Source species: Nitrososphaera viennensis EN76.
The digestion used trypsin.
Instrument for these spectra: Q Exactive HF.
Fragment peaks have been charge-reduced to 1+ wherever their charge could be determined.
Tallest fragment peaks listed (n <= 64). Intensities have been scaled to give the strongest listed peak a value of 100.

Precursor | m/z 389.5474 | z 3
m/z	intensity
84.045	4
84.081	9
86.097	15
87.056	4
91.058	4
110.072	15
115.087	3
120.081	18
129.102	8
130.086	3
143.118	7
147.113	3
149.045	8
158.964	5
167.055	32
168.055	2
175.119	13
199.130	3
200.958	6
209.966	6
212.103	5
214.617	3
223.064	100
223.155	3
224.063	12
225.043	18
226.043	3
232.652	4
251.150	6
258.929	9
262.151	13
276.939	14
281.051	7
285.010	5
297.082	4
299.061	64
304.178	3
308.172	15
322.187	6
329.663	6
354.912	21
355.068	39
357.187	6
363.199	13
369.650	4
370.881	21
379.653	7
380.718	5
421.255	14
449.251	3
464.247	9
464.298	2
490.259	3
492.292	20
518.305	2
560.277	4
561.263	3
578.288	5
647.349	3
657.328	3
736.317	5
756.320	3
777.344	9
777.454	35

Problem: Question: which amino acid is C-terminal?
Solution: Arginine, written R.

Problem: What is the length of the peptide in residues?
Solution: 11 residues long.

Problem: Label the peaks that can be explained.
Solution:
  175.12 y1
  262.15 y2
  363.20 y3
  464.25 y4
  578.29 y5
  308.17 b3
  421.26 b4
  492.29 b5
  560.28 y5-H2O
  561.26 y5-NH3
  657.33 y6-H2O
  329.66 y6-NH3++
  143.12 a2
  464.30 a5
  322.19 int HLA
  86.10 L/I immonium
  87.06 N immonium
  110.07 H immonium

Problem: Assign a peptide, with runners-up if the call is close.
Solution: AVHLAPNTTSR
Probability: 0.99
Next best: -

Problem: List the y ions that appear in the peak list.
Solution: y1, y2, y3, y4 and y5.